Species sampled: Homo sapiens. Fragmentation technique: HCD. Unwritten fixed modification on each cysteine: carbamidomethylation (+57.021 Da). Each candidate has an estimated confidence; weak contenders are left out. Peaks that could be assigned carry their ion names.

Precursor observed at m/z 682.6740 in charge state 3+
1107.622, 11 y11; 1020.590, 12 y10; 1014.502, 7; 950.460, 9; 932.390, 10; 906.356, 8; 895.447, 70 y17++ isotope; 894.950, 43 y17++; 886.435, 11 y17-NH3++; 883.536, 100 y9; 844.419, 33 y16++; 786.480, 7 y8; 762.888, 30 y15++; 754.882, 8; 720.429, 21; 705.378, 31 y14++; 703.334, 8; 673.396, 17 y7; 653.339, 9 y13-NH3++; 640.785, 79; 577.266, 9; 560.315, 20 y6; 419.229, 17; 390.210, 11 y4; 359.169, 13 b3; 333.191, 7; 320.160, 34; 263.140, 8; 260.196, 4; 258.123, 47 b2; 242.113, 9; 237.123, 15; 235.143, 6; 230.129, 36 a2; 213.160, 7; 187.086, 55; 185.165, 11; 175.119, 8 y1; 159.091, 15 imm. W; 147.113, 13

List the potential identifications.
{"AWTYDSNTSHPLLAVAGSR": 0.99}